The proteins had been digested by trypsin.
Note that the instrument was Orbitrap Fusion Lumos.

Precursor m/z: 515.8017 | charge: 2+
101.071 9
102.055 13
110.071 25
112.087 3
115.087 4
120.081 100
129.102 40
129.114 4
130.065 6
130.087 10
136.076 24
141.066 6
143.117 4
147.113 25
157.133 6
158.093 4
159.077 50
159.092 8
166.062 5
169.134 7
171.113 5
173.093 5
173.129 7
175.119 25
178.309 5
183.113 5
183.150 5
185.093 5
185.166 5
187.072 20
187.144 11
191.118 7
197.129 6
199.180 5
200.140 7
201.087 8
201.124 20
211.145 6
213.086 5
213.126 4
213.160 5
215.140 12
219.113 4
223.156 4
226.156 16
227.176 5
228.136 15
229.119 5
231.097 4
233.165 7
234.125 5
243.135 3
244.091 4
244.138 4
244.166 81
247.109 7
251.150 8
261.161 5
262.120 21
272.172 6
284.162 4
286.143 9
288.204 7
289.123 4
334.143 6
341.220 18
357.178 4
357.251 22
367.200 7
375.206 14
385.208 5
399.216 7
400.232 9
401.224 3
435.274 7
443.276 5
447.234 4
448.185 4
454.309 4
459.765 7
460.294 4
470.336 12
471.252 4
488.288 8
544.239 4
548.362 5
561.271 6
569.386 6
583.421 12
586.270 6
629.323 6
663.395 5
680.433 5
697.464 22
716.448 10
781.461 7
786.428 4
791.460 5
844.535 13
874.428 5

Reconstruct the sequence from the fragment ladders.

The precursor appears at m/z 515.8017 with charge 2+; its neutral mass is 1029.589 Da.

y series (read from the C-terminus; start 19.018, water plus a proton):
y1 147.113: +128.095 = K
y2 244.166: +97.053 = P
y3 357.251: +113.085 = L/I
y4 470.336: +113.085 = L/I
y5 583.421: +113.085 = L/I
y6 697.464: +114.043 = N
y7 844.535: +147.071 = F
MH+ exceeds the last y ion by 186.06, corresponding to a mass that would fit W, or A + D, or E + G

Stepping through the b ions from the N-terminus, beginning from a proton (1.007):
b? 187.072: +186.065 = a mass that would fit W, or A + D, or E + G
b? 334.143: +147.071 = F
b? 448.185: +114.042 = N
b? 561.271: +113.086 = L/I

Putting the steps together: [gap 186.065]FNLLLPK. This is not a full sequence. Leu and Ile weigh the same, so both are written L.

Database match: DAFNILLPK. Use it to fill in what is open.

186.065 Da is DA, whose residues add up to 186.064.
The whole peptide comes to 1029.586 Da, against 1029.589 measured.

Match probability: 99%
Annotated peaks: 147.11 -> y1, 244.17 -> y2, 357.25 -> y3, 470.34 -> y4, 583.42 -> y5, 697.46 -> y6, 844.54 -> y7, 187.07 -> b2, 334.14 -> b3, 448.19 -> b4, 561.27 -> b5, 129.10 -> y1-H2O, 130.09 -> y1-NH3, 226.16 -> y2-H2O, 680.43 -> y6-NH3, 544.24 -> b5-NH3, 159.08 -> a2, 341.22 -> int NIL, 375.21 -> int FNI, 488.29 -> int FNIL, 120.08 -> imm F